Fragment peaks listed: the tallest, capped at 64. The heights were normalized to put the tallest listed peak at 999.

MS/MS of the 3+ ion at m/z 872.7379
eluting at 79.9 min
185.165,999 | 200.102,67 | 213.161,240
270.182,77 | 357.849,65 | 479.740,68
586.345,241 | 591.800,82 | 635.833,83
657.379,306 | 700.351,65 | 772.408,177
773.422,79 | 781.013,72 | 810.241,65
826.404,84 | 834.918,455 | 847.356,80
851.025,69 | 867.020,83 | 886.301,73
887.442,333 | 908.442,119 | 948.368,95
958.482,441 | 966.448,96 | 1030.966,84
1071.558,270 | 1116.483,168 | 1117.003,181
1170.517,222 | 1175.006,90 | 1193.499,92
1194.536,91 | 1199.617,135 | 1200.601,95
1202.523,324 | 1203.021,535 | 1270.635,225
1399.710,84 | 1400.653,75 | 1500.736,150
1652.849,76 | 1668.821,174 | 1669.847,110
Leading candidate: LVGDGDEDM[+15.9949]PATEAQLADDAPWKR (prob. 99%)
PTMs: oxidation on M9; Chemical formula: C110H170N30O42S; Mass error: +4.2 ppm; Bonds covered: 15 of 23; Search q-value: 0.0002; From protein: Calponin-homology (CH) domain-containing protein (RvY_05566-1, A0A1D1UVH0); Organism: Ramazzottius varieornatus
Peak identities:
185.165,999 a(2) | 200.102,67 int. AQ | 213.161,240 b(2)
270.182,77 b(3) | 357.849,65 unassigned | 479.740,68 y(8)++
586.345,241 y(4) | 591.800,82 y(10)-NH3++ | 635.833,83 y(11)++
657.379,306 y(5) | 700.351,65 y(12)++ | 772.408,177 y(6)
773.422,79 unassigned | 781.013,72 unassigned | 810.241,65 unassigned
826.404,84 y(15)-NH3++ | 834.918,455 y(15)++ | 847.356,80 unassigned
851.025,69 unassigned | 867.020,83 unassigned | 886.301,73 unassigned
887.442,333 y(7) | 908.442,119 y(16)++ | 948.368,95 b(9)
958.482,441 y(8) | 966.448,96 unassigned | 1030.966,84 unassigned
1071.558,270 y(9) | 1116.483,168 y(20)++ | 1117.003,181 unassigned
1170.517,222 y(22)-CH4SO++ | 1175.006,90 unassigned | 1193.499,92 y(22)-H2O++
1194.536,91 unassigned | 1199.617,135 y(10) | 1200.601,95 unassigned
1202.523,324 y(22)++ | 1203.021,535 y(22)++ M+1 | 1270.635,225 y(11)
1399.710,84 y(12) | 1400.653,75 unassigned | 1500.736,150 y(13)
1652.849,76 unassigned | 1668.821,174 y(15) | 1669.847,110 unassigned

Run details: The study covers Ramazzottius varieornatus and Hypsibius exemplaris. Experimental condition: material: storage cells; treatment: starved 48 h. The protein sample was treated with trypsin for digestion. Which instrument and fragmentation? Orbitrap Exploris 480 and HCD.